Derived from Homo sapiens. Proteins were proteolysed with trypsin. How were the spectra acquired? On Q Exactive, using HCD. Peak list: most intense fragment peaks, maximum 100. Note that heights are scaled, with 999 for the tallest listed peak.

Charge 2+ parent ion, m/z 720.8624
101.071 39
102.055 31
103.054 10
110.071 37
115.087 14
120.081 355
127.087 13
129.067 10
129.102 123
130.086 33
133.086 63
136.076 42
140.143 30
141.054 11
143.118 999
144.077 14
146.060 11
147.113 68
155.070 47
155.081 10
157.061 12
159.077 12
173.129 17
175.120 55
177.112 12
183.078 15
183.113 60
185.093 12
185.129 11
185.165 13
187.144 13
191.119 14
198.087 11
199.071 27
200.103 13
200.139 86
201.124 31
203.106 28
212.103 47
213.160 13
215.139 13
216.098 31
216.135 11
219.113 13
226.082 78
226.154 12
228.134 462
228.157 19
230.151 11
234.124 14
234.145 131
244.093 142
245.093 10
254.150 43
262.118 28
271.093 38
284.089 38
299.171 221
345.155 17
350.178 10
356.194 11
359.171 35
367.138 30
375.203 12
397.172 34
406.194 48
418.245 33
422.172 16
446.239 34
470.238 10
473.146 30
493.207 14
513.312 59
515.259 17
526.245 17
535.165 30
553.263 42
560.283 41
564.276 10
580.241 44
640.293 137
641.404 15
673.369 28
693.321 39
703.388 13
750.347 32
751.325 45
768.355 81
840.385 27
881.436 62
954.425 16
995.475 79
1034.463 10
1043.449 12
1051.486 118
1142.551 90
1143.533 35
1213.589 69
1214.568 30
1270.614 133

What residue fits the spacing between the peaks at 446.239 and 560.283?
A gap of 114.044 fits asparagine (N), residue mass 114.043.

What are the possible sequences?
[Carbamidomethyl]-IGAFNIQSFGDSK
Confidence: 90%

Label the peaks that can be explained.
101.071 = immonium Q; 120.081 = immonium F; 129.067 = int(GA); 129.102 = y1-H2O; 130.086 = y1-NH3; 143.118 = a1; 147.113 = y1; 191.119 = int(AF-CO); 198.087 = int(QS-H2O); 200.139 = a2; 216.098 = int(QS); 216.135 = y2-H2O; 219.113 = int(AF); 228.134 = b2; 234.124 = int(FN-CO); 234.145 = y2; 262.118 = int(FN); 299.171 = b3; 356.194 = int(NIQ); 375.203 = int(FNI); 406.194 = y4; 418.245 = a4; 446.239 = b4; 553.263 = y5; 560.283 = b5; 640.293 = y6; 673.369 = b6; 750.347 = y7-H2O; 751.325 = y7-NH3; 768.355 = y7; 881.436 = y8; 995.475 = y9; 1142.551 = y10; 1213.589 = y11; 1270.614 = y12

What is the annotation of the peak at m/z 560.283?
The ion b5 accounts for m/z 560.283: the first 5 residues (IGAFN), charge 1+.

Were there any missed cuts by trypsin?
Zero missed sites.

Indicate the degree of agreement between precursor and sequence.
The calculated m/z equals 720.8595; accordingly, the error equals +4.0 ppm.

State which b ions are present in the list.
b2, b3, b4, b5 and b6.